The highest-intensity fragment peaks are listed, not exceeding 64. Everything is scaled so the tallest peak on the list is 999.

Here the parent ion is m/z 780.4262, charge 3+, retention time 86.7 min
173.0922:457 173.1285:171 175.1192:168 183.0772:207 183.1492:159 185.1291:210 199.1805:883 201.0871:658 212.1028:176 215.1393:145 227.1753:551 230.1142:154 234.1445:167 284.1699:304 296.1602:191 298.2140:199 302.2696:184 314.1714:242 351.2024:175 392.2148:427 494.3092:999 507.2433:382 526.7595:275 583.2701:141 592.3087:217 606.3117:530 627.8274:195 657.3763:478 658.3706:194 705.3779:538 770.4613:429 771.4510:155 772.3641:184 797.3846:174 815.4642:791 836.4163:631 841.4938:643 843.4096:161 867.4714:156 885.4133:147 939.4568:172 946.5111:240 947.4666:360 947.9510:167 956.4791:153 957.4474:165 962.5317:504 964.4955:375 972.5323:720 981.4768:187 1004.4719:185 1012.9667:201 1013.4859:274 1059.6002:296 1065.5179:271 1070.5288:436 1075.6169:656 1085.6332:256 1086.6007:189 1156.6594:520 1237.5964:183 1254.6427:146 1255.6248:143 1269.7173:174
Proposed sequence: LIANPNC(pam)TTAIAIMALYPLHK
Posterior probability: 0.70
Next best: nothing close
Precursor neutral mass: 2338.257 Da
Labelled peaks:
199.1805: a2
227.1753: b2
284.1699: y2
298.2140: b3
494.3092: y4
657.3763: y5
770.4613: y6
797.3846: b7
841.4938: y7
964.4955: y17++
972.5323: y8
981.4768: b9-H2O
1070.5288: b10
1085.6332: y9
1156.6594: y10
1254.6427: b12
1269.7173: y11

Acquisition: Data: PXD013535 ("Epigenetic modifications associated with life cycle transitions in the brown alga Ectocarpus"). The sample was prepared from Ectocarpus siliculosus. The sample: strain: Ec32; material: histones from isolated nuclei; extract: acid-extracted histones, SDS-PAGE gel band, protease digest. enzyme=trypsin. Spectra were recorded on Q Exactive HF-X using HCD fragmentation.